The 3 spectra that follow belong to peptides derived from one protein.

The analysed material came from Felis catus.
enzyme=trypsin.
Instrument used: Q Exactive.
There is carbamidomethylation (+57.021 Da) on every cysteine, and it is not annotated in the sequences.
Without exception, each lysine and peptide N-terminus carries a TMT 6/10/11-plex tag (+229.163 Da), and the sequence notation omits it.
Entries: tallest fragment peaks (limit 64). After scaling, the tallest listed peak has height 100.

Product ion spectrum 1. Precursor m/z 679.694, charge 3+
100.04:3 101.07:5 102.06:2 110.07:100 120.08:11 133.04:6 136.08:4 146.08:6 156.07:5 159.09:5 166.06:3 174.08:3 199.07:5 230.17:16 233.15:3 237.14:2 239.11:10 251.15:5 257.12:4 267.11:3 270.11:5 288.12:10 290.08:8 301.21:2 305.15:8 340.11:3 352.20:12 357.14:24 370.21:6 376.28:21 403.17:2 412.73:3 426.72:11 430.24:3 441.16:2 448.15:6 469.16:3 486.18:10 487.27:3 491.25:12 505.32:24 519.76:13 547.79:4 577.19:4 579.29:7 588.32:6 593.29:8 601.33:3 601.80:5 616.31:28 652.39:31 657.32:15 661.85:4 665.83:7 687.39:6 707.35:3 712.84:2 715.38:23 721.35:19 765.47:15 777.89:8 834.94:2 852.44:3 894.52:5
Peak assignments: 101.07 is imm Q | 102.06 is imm E | 110.07 is imm H | 120.08 is imm F | 230.17 is whole tag | 233.15 is y2 | 237.14 is int VH | 239.11 is int HT | 251.15 is int LH | 257.12 is int QQ | 267.11 is int HE | 301.21 is b1 | 352.20 is y3-H2O | 370.21 is y3 | 426.72 is b6++ | 487.27 is b3 | 491.25 is b7++ | 519.76 is b8++ | 588.32 is a4 | 593.29 is b9++ | 616.31 is b4 | 657.32 is b10++ | 661.85 is y11++ | 687.39 is a5 | 712.84 is b11-NH3++ | 715.38 is b5 | 721.35 is b11++ | 777.89 is b12++ | 852.44 is b6
Candidates:
1) AEGEVHEGFQQLLHTL	99%

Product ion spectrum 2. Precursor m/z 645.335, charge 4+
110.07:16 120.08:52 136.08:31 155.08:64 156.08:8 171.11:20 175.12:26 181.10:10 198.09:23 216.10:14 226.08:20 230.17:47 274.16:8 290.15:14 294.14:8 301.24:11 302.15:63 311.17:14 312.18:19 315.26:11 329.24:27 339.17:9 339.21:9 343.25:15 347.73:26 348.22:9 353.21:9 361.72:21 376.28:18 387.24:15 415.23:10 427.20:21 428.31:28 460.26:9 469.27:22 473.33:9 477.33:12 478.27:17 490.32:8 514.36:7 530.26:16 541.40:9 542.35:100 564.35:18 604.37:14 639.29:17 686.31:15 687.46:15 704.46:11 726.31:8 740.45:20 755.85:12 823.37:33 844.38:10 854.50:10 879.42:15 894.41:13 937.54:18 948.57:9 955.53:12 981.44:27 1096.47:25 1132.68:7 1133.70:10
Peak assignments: 110.07 is imm H | 120.08 is imm F | 156.08 is y1 | 230.17 is whole tag | 301.24 is a1 | 302.15 is int PGF | 311.17 is int VNP | 312.18 is y2 | 329.24 is b1 | 415.23 is int IPGF | 427.20 is y3 | 428.31 is b2 | 514.36 is a3 | 530.26 is int PGFLN[+0.9840] | 542.35 is b3 | 639.29 is y5 | 726.31 is y6 | 740.45 is b5 | 755.85 is y14++ | 823.37 is y7 | 854.50 is b6 | 894.41 is y8 | 937.54 is b7-H2O | 955.53 is b7 | 981.44 is y9 | 1096.47 is y10
Candidates:
1) VVNPTNTIPGFLN[+0.9840]SAPSPDDRH	98%

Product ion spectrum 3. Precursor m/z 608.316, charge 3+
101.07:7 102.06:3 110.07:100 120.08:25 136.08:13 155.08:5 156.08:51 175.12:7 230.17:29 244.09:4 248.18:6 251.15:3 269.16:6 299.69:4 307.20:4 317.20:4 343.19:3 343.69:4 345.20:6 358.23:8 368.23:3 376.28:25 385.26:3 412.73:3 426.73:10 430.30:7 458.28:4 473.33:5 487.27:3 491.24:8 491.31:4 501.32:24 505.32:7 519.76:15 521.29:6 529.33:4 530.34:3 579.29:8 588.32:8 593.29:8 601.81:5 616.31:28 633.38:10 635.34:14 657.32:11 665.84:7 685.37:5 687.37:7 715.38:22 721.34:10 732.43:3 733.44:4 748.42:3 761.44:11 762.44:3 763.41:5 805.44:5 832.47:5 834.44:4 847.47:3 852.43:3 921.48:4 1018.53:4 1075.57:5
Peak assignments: 101.07 is imm Q | 102.06 is imm E | 110.07 is imm H | 120.08 is imm F | 156.08 is y1 | 230.17 is whole tag | 251.15 is y2-H2O | 269.16 is y2 | 426.73 is b6++ | 487.27 is b3 | 491.24 is b7++ | 519.76 is b8++ | 588.32 is a4 | 593.29 is b9++ | 616.31 is b4 | 657.32 is b10++ | 715.38 is b5 | 721.34 is b11++ | 834.44 is b13++ | 852.43 is b6
Candidates:
1) AEGEVHEGFQQLLH	99%

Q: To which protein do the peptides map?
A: Serpin domain-containing protein (SERPINA4, A0ABI7Y024).

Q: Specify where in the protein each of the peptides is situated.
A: AEGEVHEGFQQLLH (179-192), AEGEVHEGFQQLLHTL (179-194), VVNPTNTIPGFLNSAPSPDDRH (479-500).

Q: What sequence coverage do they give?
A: Residue count: 38 covered of 500 total (8%).